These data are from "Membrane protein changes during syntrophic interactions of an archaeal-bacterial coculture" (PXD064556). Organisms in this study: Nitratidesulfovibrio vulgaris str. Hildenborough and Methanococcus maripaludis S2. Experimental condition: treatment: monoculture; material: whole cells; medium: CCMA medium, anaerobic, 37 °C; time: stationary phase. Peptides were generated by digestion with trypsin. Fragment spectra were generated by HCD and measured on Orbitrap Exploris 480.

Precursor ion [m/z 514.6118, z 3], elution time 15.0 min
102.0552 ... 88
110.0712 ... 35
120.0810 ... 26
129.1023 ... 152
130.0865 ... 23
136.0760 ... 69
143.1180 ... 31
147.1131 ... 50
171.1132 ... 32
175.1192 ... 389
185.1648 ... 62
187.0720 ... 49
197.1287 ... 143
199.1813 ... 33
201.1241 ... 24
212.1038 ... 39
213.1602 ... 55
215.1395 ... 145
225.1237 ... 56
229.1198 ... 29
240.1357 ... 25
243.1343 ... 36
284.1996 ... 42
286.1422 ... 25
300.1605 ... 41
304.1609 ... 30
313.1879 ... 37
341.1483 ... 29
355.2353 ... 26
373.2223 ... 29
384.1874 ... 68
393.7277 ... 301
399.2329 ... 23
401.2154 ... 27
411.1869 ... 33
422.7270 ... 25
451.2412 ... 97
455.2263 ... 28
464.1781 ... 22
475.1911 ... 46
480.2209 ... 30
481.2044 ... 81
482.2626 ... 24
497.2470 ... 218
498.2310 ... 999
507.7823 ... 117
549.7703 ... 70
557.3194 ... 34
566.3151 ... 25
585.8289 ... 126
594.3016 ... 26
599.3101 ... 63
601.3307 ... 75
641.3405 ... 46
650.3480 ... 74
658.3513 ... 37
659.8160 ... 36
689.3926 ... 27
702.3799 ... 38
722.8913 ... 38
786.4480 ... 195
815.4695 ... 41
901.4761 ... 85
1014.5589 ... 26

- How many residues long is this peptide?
  The peptide has 13 residues.

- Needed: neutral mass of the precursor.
  Evaluating 3 × (m/z − 1.00728) gives 1540.814 Da.

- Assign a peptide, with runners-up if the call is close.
  * ELEGVIDPEEKRK [99%]

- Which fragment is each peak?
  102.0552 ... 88 a1
110.0712 ... 35 unknown
120.0810 ... 26 unknown
129.1023 ... 152 y1-H2O
130.0865 ... 23 y1-NH3
136.0760 ... 69 unknown
143.1180 ... 31 unknown
147.1131 ... 50 y1
171.1132 ... 32 unknown
175.1192 ... 389 unknown
185.1648 ... 62 unknown
187.0720 ... 49 unknown
197.1287 ... 143 unknown
199.1813 ... 33 unknown
201.1241 ... 24 unknown
212.1038 ... 39 unknown
213.1602 ... 55 unknown
215.1395 ... 145 a2
225.1237 ... 56 b2-H2O
229.1198 ... 29 unknown
240.1357 ... 25 unknown
243.1343 ... 36 b2
284.1996 ... 42 unknown
286.1422 ... 25 int. EGV
300.1605 ... 41 unknown
304.1609 ... 30 unknown
313.1879 ... 37 unknown
341.1483 ... 29 unknown
355.2353 ... 26 unknown
373.2223 ... 29 unknown
384.1874 ... 68 unknown
393.7277 ... 301 y6++
399.2329 ... 23 unknown
401.2154 ... 27 unknown
411.1869 ... 33 b4-H2O
422.7270 ... 25 unknown
451.2412 ... 97 y7++
455.2263 ... 28 unknown
464.1781 ... 22 unknown
475.1911 ... 46 unknown
480.2209 ... 30 unknown
481.2044 ... 81 unknown
482.2626 ... 24 unknown
497.2470 ... 218 unknown
498.2310 ... 999 unknown
507.7823 ... 117 y8++
549.7703 ... 70 unknown
557.3194 ... 34 y9++
566.3151 ... 25 unknown
585.8289 ... 126 y10++
594.3016 ... 26 unknown
599.3101 ... 63 unknown
601.3307 ... 75 unknown
641.3405 ... 46 unknown
650.3480 ... 74 y11++
658.3513 ... 37 unknown
659.8160 ... 36 unknown
689.3926 ... 27 y5
702.3799 ... 38 unknown
722.8913 ... 38 unknown
786.4480 ... 195 y6
815.4695 ... 41 unknown
901.4761 ... 85 y7
1014.5589 ... 26 y8

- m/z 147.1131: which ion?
  Identity of m/z 147.1131: y1 - the last residue (K), charge 1+.

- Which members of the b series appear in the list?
  b2.